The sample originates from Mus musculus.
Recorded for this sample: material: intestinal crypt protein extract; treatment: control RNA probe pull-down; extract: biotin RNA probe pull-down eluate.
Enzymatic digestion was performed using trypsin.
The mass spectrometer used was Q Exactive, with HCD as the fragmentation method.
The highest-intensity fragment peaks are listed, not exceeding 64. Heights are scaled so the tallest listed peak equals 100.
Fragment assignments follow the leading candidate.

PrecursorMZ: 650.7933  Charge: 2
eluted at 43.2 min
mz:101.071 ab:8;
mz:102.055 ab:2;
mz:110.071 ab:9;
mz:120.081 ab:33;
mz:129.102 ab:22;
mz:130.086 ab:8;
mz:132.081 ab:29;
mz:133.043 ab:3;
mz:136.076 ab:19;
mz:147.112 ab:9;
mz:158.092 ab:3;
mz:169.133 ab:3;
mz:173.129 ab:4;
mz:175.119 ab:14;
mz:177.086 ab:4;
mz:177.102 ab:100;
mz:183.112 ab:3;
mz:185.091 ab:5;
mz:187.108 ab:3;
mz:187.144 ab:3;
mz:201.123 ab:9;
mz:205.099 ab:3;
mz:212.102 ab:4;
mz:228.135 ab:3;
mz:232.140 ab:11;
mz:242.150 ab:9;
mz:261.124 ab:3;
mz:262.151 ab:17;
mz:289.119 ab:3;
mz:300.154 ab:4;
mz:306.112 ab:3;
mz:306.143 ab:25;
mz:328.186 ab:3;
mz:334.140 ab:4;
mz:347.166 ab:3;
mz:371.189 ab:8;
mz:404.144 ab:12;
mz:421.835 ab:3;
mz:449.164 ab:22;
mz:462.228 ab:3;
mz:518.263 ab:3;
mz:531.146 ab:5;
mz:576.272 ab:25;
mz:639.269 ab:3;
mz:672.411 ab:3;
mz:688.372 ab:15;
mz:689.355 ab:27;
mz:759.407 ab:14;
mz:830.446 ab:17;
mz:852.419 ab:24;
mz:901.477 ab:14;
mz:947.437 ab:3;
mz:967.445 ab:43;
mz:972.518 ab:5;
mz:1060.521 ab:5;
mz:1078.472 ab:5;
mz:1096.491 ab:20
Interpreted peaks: 175.119 [y1]; 262.151 [y2]; 462.228 [y4]; 576.272 [y5]; 689.355 [y6]; 852.419 [y7]; 967.445 [y8]; 1096.491 [y9]; 205.099 [b1]; 334.140 [b2]; 449.164 [b3]; 158.092 [y1-NH3]; 1078.472 [y9-H2O]; 177.102 [a1]; 306.143 [a2]; 228.135 [internal LN]; 102.055 [imm(E)]; 120.081 [imm(F)]; 136.076 [imm(Y)]
Call: [Carbamidomethyl]-FEDYLNAESR - fairly confident, 85%
Modified residues: carbamidomethylation on the N-terminus | Chemical formula: C56H81N15O21 | Calculated mass: 1299.5731 Da | Mass error: -0.8 ppm | Cleavages seen: 8 of 9 | Protein match: Septin-7 (Septin7, O55131) | Residues: 137-146 | Protein's organism: Mus musculus | Precursor neutral mass: 1299.572 Da | Order not shown by the fragments: A7-E8